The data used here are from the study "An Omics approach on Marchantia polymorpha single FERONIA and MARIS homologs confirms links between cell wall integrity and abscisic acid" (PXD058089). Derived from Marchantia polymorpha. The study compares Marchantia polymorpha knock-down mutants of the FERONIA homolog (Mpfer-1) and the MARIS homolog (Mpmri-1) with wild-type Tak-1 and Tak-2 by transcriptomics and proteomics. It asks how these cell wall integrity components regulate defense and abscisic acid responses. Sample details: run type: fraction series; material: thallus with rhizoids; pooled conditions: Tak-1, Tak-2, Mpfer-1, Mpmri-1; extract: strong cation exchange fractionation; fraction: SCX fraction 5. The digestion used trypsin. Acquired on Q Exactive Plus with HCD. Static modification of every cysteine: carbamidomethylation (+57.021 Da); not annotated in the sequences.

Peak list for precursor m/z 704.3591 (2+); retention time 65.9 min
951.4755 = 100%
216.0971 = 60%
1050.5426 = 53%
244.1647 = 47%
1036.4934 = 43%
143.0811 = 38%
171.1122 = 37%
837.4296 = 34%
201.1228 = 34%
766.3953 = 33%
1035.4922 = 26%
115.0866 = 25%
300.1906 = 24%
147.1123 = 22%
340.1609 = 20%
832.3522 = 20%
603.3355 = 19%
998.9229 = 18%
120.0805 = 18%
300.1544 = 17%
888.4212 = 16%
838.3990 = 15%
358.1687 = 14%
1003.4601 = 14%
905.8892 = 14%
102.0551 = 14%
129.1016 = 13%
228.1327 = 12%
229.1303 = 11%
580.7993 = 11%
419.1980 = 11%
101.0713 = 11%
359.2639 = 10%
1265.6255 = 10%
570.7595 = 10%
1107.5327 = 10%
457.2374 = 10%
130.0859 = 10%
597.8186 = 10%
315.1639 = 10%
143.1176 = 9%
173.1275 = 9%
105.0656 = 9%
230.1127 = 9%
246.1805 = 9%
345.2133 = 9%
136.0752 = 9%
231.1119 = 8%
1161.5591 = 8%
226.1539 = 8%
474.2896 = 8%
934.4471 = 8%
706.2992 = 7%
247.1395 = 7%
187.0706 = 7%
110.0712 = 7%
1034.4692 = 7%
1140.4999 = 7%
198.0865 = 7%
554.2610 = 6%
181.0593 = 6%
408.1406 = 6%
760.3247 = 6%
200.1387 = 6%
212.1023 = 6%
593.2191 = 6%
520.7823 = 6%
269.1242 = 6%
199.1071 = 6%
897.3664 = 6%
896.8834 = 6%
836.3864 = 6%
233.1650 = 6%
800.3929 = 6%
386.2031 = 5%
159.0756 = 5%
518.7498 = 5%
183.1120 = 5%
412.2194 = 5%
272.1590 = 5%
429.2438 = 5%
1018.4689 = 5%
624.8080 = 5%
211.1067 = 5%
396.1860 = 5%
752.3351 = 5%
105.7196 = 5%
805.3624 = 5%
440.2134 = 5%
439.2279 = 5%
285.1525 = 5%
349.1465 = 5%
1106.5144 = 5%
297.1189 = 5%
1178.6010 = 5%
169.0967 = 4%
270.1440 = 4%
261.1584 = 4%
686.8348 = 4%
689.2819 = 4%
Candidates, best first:
1. AASQVNAYEDLVK (confidence 99%)
Molecular formula: C61H98N16O22
Calculated monoisotopic mass: 1406.7042 Da
Intensity explained: 43%
Source protein: Clathrin heavy chain (AXG93_2402s1260, A0A176VTJ1)
Order taken from the database: none
Ions assigned: 951.4755 [y8], 1050.5426 [y9], 143.0811 [b2], 837.4296 [y7], 766.3953 [y6], 115.0866 [a2], 147.1123 [y1], 340.1609 [b4-H2O], 603.3355 [y5], 358.1687 [b4], 102.0551 [imm. E], 129.1016 [y1-H2O], 580.7993 [y10-H2O++], 101.0713 [imm. Q], 359.2639 [y3], 1265.6255 [y11], 457.2374 [b5], 130.0859 [y1-NH3], 315.1639 [int. SQV], 230.1127 [b3], 246.1805 [y2], 136.0752 [imm. Y], 474.2896 [y4], 934.4471 [y8-NH3], 408.1406 [int. YED], 212.1023 [b3-H2O], 386.2031 [int. ASQV], 429.2438 [a5], 624.8080 [y11-NH3++], 440.2134 [b5-NH3], 439.2279 [b5-H2O], 285.1525 [int. VNA], 349.1465 [int. NAY], 1178.6010 [y10]